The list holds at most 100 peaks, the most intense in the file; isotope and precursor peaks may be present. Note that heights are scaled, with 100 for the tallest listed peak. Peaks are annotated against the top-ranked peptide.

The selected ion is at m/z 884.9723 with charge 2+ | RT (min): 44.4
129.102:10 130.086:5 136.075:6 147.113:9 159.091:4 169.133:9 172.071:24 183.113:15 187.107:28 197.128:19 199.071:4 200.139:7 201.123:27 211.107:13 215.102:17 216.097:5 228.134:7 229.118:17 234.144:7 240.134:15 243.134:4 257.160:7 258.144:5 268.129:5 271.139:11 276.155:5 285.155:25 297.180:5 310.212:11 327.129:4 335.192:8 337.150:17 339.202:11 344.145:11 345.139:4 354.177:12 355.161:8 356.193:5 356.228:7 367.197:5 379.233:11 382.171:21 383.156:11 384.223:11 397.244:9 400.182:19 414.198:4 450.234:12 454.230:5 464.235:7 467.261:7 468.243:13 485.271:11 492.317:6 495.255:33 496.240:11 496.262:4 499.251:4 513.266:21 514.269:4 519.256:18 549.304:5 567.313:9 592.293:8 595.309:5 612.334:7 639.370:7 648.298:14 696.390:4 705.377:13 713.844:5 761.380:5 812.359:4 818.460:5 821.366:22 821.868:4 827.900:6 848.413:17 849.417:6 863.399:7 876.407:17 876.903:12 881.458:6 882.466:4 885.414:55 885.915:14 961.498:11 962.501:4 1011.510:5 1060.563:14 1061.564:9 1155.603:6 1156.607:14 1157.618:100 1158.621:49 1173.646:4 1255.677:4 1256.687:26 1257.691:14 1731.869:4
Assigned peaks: 147.113 y1 +K; 276.155 y2 +E; 519.256 y4 +GW; 648.298 y5 +E; 761.380 y6 +I; 848.413 y7 +S; 961.498 y8 +I; 1060.563 y9 +V; 1157.618 y10 +P; 1256.687 y11 +V; 229.118 b2 +EV; 400.182 b4 +GN; 513.266 b5 +I; 612.334 b6 +V; 129.102 y1-H2O; 130.086 y1-NH3; 211.107 b2-H2O; 268.129 b3-H2O; 382.171 b4-H2O; 383.156 b4-NH3; 495.255 b5-H2O; 496.240 b5-NH3; 595.309 b6-NH3; 201.123 a2; 258.144 a3; 485.271 a5; 169.133 int(VP-CO); 172.071 int(GN); 197.128 int(VP); 200.139 int(NI-CO); 228.134 int(NI); 243.134 int(IE); 271.139 int(VGN); 285.155 int(GNI); 310.212 int(IVP); 384.223 int(VGNI); 397.244 int(PVIS); 639.370 int(PVISIE); 159.091 immonium W; 496.262 b5-H2O 13C; 514.269 b5 13C; 849.417 y7 13C; 962.501 y8 13C; 1061.564 y9 13C; 1158.621 y10 13C; 1257.691 y11 13C
Likeliest peptide: EVGNIVPVISIEGWEK
Certainty: probable, 90%
Formula: C81H129N19O25
Monoisotopic mass: 1767.9407 Da
Share of listed intensity explained: 57%
Backbone bonds with an ion: 12 of 15

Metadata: Experimental condition: organism: SEM1b microbial consortium (Ruminiclostridium thermocellum, Coprothermobacter proteolyticus, Methanothermobacter thermautotrophicus and others); material: cells from culture; medium: spruce cellulose medium; time: 18 h. Digested with trypsin. Instrument: Q Exactive, HCD.